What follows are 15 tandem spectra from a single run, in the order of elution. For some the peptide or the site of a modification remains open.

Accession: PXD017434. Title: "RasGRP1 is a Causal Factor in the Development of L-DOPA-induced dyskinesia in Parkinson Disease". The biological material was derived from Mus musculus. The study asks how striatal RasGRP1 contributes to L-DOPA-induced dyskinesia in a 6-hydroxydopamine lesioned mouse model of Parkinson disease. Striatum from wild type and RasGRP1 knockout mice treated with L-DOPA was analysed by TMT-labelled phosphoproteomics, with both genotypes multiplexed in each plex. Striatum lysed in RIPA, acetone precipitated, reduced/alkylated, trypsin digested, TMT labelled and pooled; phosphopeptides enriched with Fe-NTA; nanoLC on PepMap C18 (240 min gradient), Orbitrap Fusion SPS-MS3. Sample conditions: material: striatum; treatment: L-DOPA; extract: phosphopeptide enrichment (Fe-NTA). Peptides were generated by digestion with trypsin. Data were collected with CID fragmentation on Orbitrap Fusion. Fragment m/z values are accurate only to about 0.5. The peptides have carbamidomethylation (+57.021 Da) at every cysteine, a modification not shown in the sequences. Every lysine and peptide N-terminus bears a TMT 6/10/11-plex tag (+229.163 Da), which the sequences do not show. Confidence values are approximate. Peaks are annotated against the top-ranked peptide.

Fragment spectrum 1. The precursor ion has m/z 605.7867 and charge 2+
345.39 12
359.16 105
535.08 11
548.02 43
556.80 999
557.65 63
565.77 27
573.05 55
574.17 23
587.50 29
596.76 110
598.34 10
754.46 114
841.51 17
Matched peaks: 359.16 -> y3, 556.80 -> precursor-H3PO4^2, 596.76 -> precursor-H2O^2, 754.46 -> b5-H3PO4
Proposed peptides: {"DTPQT[Phospho]PSR": 0.45, "DT[Phospho]PQTPSR": 0.45}
The fragments leave the site open.
Source protein: Serine/arginine repetitive matrix protein 2 (Srrm2, Q8BTI8)
Location: 1424-1431

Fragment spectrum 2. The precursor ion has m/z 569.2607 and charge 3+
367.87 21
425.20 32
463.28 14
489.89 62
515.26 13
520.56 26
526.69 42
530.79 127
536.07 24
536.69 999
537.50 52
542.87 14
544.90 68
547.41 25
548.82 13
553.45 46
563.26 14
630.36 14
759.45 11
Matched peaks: 367.87 -> y4^2, 425.20 -> y5^2, 489.89 -> y6^2, 515.26 -> b3-H3PO4, 536.69 -> precursor-H3PO4^3, 547.41 -> y7^2, 630.36 -> b4-H3PO4, 759.45 -> b5-H3PO4
Proposed peptides: {"ES[Phospho]SDEDRDSK": 0.80, "ESS[Phospho]DEDRDSK": 0.20}
The fragments leave the site open.
Source protein: Rab-like protein 6 (Rabl6, Q5U3K5)
Location: 636-645

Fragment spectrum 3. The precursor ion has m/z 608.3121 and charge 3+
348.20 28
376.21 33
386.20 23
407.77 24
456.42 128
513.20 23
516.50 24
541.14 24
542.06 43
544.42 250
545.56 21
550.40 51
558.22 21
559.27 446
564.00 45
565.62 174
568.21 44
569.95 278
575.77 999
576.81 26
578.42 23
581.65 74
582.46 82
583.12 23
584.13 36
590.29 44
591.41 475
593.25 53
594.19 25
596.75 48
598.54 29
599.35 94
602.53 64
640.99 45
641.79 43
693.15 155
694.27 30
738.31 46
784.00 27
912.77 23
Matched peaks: 376.21 -> y1, 386.20 -> b1, 407.77 -> y6-H3PO4^2, 456.42 -> b6^2, 544.42 -> y3, 545.56 -> y3 iso1, 575.77 -> precursor-H3PO4^3, 578.42 -> y8^2, 591.41 -> b9-H3PO4^2
Proposed peptides: {"RPGQQDNSS[Phospho]PAK": 0.75, "RPGQQDNS[Phospho]SPAK": 0.25}
The fragments leave the site open.
Source protein: Serine/threonine-protein kinase WNK2 (Wnk2, Q3UH66)
Location: 1677-1688

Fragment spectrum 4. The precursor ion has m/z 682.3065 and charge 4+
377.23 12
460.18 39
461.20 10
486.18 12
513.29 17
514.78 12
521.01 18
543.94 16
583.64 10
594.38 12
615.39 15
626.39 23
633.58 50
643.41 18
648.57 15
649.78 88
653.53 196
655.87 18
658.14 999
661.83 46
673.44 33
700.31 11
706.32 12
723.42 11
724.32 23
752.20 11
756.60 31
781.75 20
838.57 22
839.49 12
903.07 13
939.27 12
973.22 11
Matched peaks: 460.18 -> b2, 461.20 -> b2 iso1, 658.14 -> precursor-H3PO4^4, 756.60 -> y15^3, 838.57 -> y10^2
Proposed peptides: {"DDS[Phospho]HSAEDSEDEKDDHK": 0.40, "DDSHS[Phospho]AEDSEDEKDDHK": 0.40, "DDSHSAEDS[Phospho]EDEKDDHK": 0.15}
The fragments leave the site open.
Source protein: Nuclear ubiquitous casein and cyclin-dependent kinase substrate 1 (Nucks1, Q80XU3)
Location: 71-87

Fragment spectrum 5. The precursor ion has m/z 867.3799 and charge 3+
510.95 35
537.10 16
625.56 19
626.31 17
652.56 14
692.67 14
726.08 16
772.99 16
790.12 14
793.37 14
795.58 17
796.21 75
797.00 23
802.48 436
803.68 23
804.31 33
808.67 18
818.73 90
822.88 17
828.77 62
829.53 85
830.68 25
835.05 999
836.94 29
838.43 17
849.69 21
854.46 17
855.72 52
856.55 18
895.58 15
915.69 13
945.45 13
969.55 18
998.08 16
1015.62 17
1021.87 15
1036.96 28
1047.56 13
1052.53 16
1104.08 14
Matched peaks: none made
Proposed peptides: no reliable match

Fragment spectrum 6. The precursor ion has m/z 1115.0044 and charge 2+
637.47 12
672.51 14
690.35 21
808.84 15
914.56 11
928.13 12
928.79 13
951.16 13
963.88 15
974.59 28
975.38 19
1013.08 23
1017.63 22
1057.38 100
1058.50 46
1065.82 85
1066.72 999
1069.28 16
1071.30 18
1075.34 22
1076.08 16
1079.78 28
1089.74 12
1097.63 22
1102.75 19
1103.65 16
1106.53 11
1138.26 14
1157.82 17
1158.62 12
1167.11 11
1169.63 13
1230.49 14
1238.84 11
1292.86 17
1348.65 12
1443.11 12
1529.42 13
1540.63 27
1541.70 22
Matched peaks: 974.59 -> y9, 1017.63 -> b7, 1065.82 -> precursor-H3PO4^2, 1540.63 -> b12, 1541.70 -> b12 iso1
Proposed peptides: {"GSYLTHEAS[Phospho]GLDEQGEAR": 0.60, "GSYLT[Phospho]HEASGLDEQGEAR": 0.20, "GS[Phospho]YLTHEASGLDEQGEAR": 0.10, "something else": 0.10}
The fragments leave the site open.
Source protein: Cell adhesion molecule 4 (Cadm4, Q8R464)
Location: 353-370

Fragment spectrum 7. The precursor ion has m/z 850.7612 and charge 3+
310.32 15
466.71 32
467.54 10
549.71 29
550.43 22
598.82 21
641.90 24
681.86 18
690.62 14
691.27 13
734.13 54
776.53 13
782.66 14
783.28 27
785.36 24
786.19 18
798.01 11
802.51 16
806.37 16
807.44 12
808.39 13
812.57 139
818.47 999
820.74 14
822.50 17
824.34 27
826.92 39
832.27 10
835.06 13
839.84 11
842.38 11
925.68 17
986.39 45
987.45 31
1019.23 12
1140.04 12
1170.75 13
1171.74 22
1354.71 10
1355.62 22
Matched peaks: 466.71 -> y6^2, 549.71 -> y8-H3PO4^2, 598.82 -> y8^2, 641.90 -> y10-H3PO4^2, 783.28 -> y12^2, 818.47 -> precursor-H3PO4^3, 986.39 -> b8, 987.45 -> b8 iso1, 1354.71 -> b12
Proposed peptides: {"MGPSSSPIPSPSPS[Phospho]PTDSKR": 0.90}
Calculated mass: 2549.2602 Da
Source protein: Protein kinase C gamma type (Prkcg, P63318)
Location: 317-336
Residues whose order the peaks leave open: M1-I8, P9-S12, P13-S14, P15-R20

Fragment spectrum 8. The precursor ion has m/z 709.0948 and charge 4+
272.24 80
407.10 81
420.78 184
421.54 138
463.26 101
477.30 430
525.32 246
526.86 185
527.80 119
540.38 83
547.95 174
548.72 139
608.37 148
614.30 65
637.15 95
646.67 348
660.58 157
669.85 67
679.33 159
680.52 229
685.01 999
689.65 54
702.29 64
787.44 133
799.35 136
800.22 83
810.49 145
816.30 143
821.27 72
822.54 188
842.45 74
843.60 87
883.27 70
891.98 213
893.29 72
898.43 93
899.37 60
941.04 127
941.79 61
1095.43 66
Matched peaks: 272.24 -> y2, 420.78 -> b6^2, 477.30 -> b7^2, 525.32 -> b10^3, 526.86 -> b8^2, 540.38 -> y4 or y12^3, 547.95 -> y10^2, 608.37 -> b9^2, 614.30 -> y6-H3PO4, 637.15 -> y5-H2O, 679.33 -> b14^3, 685.01 -> precursor-H3PO4^4, 787.44 -> b10^2, 799.35 -> y7, 800.22 -> y7 iso1, 821.27 -> b11-H3PO4^2, 842.45 -> y13-H3PO4^2, 898.43 -> y8, 941.04 -> y14^2
Proposed peptides: {"TDHGAEIVYKS[Phospho]PVVSGDTS[Phospho]PR": 0.85, "TDHGAEIVYKS[Phospho]PVVSGDT[Phospho]SPR": 0.10}
The fragments leave the site open.
Calculated mass: 2832.3502 Da
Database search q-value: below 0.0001
Source protein: Microtubule-associated protein tau (Mapt, P10637)
Location: 678-698
Residues whose order the peaks leave open: T1-E6, P12-V13, S15-S19, P20-R21

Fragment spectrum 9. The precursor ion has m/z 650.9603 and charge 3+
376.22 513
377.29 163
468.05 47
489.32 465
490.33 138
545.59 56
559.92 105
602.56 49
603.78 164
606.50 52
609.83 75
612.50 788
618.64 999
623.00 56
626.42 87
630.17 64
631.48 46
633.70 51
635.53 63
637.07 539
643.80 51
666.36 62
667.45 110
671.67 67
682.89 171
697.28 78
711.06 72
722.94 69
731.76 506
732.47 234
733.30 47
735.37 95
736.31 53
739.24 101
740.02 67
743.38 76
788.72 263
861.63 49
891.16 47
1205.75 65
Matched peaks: 376.22 -> y1, 377.29 -> y1 iso1, 489.32 -> y2, 490.33 -> y2 iso1, 559.92 -> y7^2, 618.64 -> precursor-H3PO4^3, 666.36 -> b4, 667.45 -> b9^2, 682.89 -> b10-H3PO4^2, 722.94 -> b10-H2O^2, 731.76 -> b10^2, 735.37 -> b5-H3PO4, 736.31 -> b5-H3PO4 iso1, 739.24 -> b11-H3PO4^2, 788.72 -> b11^2, 861.63 -> y5
Proposed peptides: {"S[Phospho]APTS[Phospho]PCDQELK": 0.70, "SAPT[Phospho]S[Phospho]PCDQELK": 0.25}
The fragments leave the site open.
Source protein: Protein kinase C epsilon type (Prkce, P16054)
Location: 346-357

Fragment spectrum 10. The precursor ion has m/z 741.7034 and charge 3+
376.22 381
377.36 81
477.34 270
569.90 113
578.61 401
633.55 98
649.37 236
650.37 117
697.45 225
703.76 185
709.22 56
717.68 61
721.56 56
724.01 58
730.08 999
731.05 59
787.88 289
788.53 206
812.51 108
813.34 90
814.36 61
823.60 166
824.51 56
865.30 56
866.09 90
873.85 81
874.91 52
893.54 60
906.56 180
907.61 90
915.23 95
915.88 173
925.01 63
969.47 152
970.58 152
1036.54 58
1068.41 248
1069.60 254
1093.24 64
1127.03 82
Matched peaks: 376.22 -> y1, 377.36 -> y1 iso1, 477.34 -> y2, 578.61 -> y9^2 or y3, 633.55 -> b11-H2O^2, 649.37 -> y4, 650.37 -> y4 iso1, 697.45 -> b12-H2O^2, 709.22 -> precursor-H3PO4^3, 787.88 -> b13^2, 812.51 -> y5, 823.60 -> b14^2, 873.85 -> b15^2, 969.47 -> b7, 970.58 -> b8-H3PO4, 1068.41 -> b8
Proposed peptides: {"DSVS[Phospho]AAEVGTGQYATTK": 0.55, "DS[Phospho]VSAAEVGTGQYATTK": 0.35}
The fragments leave the site open.

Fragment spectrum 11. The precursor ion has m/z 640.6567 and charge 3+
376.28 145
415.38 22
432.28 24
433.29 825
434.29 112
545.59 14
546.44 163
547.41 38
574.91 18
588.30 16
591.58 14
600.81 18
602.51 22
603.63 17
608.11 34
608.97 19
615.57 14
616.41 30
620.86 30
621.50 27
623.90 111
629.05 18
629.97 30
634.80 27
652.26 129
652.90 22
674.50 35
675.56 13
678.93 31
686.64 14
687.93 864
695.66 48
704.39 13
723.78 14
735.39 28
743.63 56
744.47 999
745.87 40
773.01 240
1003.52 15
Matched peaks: 376.28 -> y1, 415.38 -> y2-H2O, 433.29 -> y2, 434.29 -> y2 iso1, 546.44 -> y3, 547.41 -> y3 iso1, 623.90 -> b10^2, 634.80 -> precursor-H2O^3, 652.26 -> b11^2, 674.50 -> y5, 675.56 -> y5 iso1, 678.93 -> b12-H2O^2, 687.93 -> b12^2, 695.66 -> b13-H3PO4^2, 735.39 -> b13-H2O^2, 744.47 -> b13^2, 773.01 -> b14^2, 1003.52 -> b7
Proposed peptides: {"SSSST[Phospho]MLDGAGALGK": 0.20, "SSSS[Phospho]TMLDGAGALGK": 0.20, "SSS[Phospho]STMLDGAGALGK": 0.20, "SS[Phospho]SSTMLDGAGALGK": 0.15, "something else": 0.25}
The fragments leave the site open.

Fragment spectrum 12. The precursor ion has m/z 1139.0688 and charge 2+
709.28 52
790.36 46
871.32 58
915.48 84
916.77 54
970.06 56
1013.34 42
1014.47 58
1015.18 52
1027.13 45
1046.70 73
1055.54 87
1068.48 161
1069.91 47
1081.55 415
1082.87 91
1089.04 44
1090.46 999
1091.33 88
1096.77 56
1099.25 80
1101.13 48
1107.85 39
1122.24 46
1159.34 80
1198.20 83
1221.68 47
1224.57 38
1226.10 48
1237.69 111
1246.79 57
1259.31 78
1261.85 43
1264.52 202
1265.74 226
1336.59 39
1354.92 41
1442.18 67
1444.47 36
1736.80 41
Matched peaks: 915.48 -> b7-H3PO4, 1013.34 -> b7, 1090.46 -> precursor-H3PO4^2, 1246.79 -> y14-H2O, 1264.52 -> y14
Proposed peptides: {"LEASTS[Phospho]DPLPAGGGSVLPGSR": 0.30, "LEAS[Phospho]TSDPLPAGGGSVLPGSR": 0.20, "LEAST[Phospho]SDPLPAGGGSVLPGSR": 0.10, "something else": 0.40}
The fragments leave the site open.

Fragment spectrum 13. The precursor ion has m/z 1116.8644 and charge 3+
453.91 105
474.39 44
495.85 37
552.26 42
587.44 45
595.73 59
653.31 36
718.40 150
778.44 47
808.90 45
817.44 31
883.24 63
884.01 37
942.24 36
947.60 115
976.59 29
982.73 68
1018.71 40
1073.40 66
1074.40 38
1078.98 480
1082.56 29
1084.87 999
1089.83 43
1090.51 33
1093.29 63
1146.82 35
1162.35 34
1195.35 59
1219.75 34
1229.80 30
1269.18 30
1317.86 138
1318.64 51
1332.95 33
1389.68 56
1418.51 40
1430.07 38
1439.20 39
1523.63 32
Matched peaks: 453.91 -> b6^2, 474.39 -> y4, 587.44 -> y5, 718.40 -> b11^2, 778.44 -> b5, 883.24 -> b14^2, 982.73 -> b16^2, 1195.35 -> b19^2, 1332.95 -> b22-H3PO4^2
Proposed peptides: {"AVQHLQTISNLSENQAS[Phospho]EEEDELGELR": 0.65, "AVQHLQTISNLS[Phospho]ENQASEEEDELGELR": 0.10, "AVQHLQTIS[Phospho]NLSENQASEEEDELGELR": 0.05, "AVQHLQT[Phospho]ISNLSENQASEEEDELGELR": 0.05}
The fragments leave the site open.
Source protein: Protein phosphatase 1 regulatory subunit 1B (Ppp1r1b, Q60829)
Location: 81-107

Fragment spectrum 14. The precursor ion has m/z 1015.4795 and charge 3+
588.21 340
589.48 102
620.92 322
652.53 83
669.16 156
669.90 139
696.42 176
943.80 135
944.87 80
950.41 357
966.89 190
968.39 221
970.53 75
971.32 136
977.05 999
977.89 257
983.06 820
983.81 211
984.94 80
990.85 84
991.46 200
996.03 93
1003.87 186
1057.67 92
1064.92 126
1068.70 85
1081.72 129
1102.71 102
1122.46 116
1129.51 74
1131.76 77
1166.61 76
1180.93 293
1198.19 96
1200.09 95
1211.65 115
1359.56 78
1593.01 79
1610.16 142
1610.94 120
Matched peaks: 588.21 -> y6, 696.42 -> b4, 983.06 -> precursor-H3PO4^3, 1068.70 -> a8, 1081.72 -> b15^2, 1129.51 -> b17-H2O^2, 1211.65 -> b9
Proposed peptides: {"GMYDGPVFDLTTT[Phospho]PKGGT[Phospho]PAGSTR": 0.45, "GMYDGPVFDLT[Phospho]TTPKGGT[Phospho]PAGSTR": 0.15, "GMYDGPVFDLTT[Phospho]TPKGGT[Phospho]PAGSTR": 0.15, "something else": 0.25}
The fragments leave the site open.

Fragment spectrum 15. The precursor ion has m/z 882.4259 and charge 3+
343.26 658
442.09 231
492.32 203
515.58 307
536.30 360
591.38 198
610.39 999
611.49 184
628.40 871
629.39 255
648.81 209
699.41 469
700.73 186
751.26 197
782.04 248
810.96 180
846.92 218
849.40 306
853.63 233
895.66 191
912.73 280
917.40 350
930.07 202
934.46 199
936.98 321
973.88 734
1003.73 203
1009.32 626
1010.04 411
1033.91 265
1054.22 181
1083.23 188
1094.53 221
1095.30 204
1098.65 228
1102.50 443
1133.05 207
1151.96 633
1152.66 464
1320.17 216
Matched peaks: 343.26 -> y3, 442.09 -> y4, 515.58 -> b3, 628.40 -> y6, 629.39 -> y6 iso1, 648.81 -> y12^2, 699.41 -> y7, 917.40 -> b15^2, 973.88 -> b16^2, 1009.32 -> b17^2, 1102.50 -> b19^2, 1151.96 -> b20^2 or b21-H3PO4^2
Proposed peptides: {"TALPTS[Phospho]GSS[Phospho]TGELELLAGEVPAR": 0.10, "TALPTS[Phospho]GS[Phospho]STGELELLAGEVPAR": 0.10, "TALPTSGS[Phospho]S[Phospho]TGELELLAGEVPAR": 0.10, "TALPT[Phospho]SGSS[Phospho]TGELELLAGEVPAR": 0.10, "something else": 0.60}
The fragments leave the site open.